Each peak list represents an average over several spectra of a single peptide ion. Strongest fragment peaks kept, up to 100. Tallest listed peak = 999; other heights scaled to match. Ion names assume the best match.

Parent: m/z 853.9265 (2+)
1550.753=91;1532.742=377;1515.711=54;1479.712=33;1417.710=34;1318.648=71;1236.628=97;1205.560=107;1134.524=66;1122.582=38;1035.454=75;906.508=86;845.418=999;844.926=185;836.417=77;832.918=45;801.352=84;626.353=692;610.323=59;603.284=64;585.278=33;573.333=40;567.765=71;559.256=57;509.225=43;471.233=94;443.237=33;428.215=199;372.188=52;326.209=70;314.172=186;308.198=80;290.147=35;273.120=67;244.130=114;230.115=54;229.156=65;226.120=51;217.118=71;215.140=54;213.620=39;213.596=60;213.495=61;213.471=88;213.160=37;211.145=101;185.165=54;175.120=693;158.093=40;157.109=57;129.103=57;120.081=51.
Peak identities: 175.12 -> y1; 290.15 -> y2; 573.33 -> y5; 906.51 -> y8; 1122.58 -> y10; 1236.63 -> y11; 1479.71 -> y13; 1550.75 -> y14; 471.23 -> b4; 585.28 -> b5; 801.35 -> b7; 1035.45 -> b9; 1134.52 -> b10; 567.77 -> b10++; 1205.56 -> b11; 603.28 -> b11++; 1318.65 -> b12; 1417.71 -> b13; 1532.74 -> b14; 157.11 -> y1-H2O; 158.09 -> y1-NH3; 273.12 -> y2-NH3; 372.19 -> y3-NH3; 509.23 -> b9-H2O++; 559.26 -> b10-NH3++; 1515.71 -> b14-NH3; 443.24 -> a4; 844.93 -> p-H2O++; 845.42 -> p-NH3++; 185.17 -> internal-LV-CO; 213.16 -> internal-LV; 120.08 -> imm. F
Plausible peptides:
1. RANENSESFVALVDR, 99%
Formula: C71H115N23O26
Monoisotopic mass: 1705.8384 Da
Intensity explained: 64%
Residues the ladder does not order: N3-E4, S6-E7, S8-F9

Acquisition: The origin of the sample is Escherichia coli. The experiment used HCD for fragmentation.